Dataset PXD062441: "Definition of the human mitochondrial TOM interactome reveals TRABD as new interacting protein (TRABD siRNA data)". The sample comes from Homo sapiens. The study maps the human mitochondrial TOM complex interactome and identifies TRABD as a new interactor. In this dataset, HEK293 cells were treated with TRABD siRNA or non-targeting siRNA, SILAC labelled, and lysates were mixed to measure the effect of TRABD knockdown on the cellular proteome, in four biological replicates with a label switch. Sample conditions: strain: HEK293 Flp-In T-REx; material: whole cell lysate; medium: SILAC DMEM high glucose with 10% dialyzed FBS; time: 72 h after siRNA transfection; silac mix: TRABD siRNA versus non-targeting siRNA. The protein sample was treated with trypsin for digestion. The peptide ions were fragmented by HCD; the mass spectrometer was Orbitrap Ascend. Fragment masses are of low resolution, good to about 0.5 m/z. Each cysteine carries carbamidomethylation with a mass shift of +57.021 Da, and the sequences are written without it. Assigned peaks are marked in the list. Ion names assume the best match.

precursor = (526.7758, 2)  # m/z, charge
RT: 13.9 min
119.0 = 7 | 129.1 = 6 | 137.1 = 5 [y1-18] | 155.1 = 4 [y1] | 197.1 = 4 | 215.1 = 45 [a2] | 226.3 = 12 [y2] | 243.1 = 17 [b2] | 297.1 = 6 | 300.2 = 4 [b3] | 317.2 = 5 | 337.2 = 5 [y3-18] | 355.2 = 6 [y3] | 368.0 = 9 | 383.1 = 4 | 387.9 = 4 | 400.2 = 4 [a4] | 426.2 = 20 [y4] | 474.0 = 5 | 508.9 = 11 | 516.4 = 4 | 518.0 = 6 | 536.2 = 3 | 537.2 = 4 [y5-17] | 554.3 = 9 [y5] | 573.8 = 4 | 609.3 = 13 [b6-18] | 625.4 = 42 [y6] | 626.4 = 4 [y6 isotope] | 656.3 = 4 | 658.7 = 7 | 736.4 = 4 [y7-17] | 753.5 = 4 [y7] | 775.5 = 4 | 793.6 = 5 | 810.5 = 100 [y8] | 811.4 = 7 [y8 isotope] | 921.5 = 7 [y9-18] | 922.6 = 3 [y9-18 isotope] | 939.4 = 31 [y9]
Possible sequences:
- LEGQAQAEAK(+8) | 99%
Modifications: a heavy SILAC label on K10
Mass error: -1.8 ppm
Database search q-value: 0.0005
Organism: Homo sapiens